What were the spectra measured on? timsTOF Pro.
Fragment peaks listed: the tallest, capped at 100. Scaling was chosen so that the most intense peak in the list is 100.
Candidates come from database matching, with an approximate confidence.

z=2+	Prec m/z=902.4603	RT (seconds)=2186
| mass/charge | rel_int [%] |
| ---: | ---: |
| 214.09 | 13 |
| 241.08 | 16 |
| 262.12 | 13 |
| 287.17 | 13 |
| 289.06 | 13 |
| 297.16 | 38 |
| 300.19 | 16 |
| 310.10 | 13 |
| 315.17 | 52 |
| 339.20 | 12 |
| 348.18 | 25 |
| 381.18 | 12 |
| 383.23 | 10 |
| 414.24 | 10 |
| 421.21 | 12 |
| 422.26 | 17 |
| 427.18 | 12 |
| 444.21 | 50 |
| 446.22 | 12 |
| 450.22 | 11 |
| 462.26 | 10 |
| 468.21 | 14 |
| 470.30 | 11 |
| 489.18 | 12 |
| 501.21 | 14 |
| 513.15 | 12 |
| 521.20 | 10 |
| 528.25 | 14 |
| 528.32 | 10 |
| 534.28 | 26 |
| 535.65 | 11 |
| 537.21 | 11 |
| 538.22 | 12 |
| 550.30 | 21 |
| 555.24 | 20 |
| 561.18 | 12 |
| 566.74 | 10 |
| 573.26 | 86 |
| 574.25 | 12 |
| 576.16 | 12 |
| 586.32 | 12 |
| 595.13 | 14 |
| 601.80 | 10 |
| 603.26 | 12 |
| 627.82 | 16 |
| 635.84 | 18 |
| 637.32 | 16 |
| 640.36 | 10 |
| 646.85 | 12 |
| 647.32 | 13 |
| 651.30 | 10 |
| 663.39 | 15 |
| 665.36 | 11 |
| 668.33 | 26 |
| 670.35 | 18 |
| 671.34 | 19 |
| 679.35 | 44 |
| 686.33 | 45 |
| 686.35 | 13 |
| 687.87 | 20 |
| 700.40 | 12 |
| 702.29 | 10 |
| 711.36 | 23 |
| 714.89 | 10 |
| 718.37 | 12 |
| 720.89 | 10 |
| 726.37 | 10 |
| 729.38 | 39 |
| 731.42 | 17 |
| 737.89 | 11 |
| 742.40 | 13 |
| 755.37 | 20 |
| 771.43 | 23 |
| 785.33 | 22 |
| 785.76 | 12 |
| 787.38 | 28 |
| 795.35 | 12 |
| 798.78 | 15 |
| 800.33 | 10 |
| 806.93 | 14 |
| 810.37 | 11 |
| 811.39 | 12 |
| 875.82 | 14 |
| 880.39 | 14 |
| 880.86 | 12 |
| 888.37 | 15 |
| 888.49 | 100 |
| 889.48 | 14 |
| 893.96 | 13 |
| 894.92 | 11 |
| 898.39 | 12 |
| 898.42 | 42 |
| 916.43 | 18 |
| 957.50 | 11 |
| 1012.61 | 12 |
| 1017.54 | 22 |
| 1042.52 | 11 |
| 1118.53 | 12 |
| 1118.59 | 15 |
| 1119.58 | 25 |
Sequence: NSIEEITEPQLERVF (99%)
Molecular formula: C79H126N20O28 | Mass error: +0.6 ppm | Share of listed intensity explained: 35% | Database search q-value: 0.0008 | Source protein: NADPH-dependent aldehyde reductase 1, chloroplastic-like (LOC101505375, A0A1S2YP40) | Protein's organism: Cicer arietinum | Observed mass: 1802.906 Da
Ions assigned:
a(3)	287.17
b(3)-H2O	297.16
b(3)	315.17
internal PQL	339.20
b(4)-NH3	427.18
b(4)	444.21
y(4)	550.30
b(5)-H2O	555.24
b(5)	573.26
y(5)	663.39
b(6)-H2O	668.33
b(6)	686.33
b(7)	787.38
y(7)	888.49
p-NH3++	893.96
b(8)-H2O	898.42
b(8)	916.43
y(8)	1017.54
y(9)	1118.59